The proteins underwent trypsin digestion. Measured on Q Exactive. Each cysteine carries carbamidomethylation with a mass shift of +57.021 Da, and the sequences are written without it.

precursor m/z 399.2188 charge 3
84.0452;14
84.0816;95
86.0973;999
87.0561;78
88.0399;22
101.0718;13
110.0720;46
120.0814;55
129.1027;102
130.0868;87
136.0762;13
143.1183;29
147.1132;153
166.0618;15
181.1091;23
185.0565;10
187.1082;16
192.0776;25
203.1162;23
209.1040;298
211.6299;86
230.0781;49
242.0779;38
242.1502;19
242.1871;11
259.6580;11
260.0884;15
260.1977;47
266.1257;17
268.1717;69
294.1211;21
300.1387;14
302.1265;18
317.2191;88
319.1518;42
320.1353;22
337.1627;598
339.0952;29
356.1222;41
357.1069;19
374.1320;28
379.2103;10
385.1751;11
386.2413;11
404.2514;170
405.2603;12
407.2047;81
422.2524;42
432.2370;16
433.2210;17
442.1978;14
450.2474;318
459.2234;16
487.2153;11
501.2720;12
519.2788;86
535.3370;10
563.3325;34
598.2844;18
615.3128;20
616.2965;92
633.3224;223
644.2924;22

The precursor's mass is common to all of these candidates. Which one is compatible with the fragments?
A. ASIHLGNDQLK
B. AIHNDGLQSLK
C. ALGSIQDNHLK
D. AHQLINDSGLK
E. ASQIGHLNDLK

(D)
Match counts for b and y ions: 2 for A, 2 for B, 3 for C, 10 for D and 2 for E.

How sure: 99%
Peaks accounted for: 84.0452 = Q-NH3 immonium | 84.0816 = K-NH3 immonium | 86.0973 = L/I immonium | 87.0561 = N immonium | 88.0399 = D immonium | 101.0718 = Q immonium | 110.0720 = H immonium | 129.1027 = y1-H2O | 130.0868 = y1-NH3 | 147.1132 = y1 | 181.1091 = a2 | 209.1040 = b2 | 230.0781 = int ND | 242.0779 = int DSG-H2O | 242.1502 = int QL | 242.1871 = y2-H2O | 260.0884 = int DSG | 260.1977 = y2 | 266.1257 = int HQ | 317.2191 = y3 | 319.1518 = b3-H2O | 320.1353 = b3-NH3 | 337.1627 = b3 | 374.1320 = int NDSG | 379.2103 = int HQL | 386.2413 = y4-H2O | 404.2514 = y4 | 422.2524 = a4 | 432.2370 = b4-H2O | 433.2210 = b4-NH3 | 450.2474 = b4 | 501.2720 = y5-H2O | 519.2788 = y5 | 535.3370 = a5 | 563.3325 = b5 | 615.3128 = y6-H2O | 616.2965 = y6-NH3 | 633.3224 = y6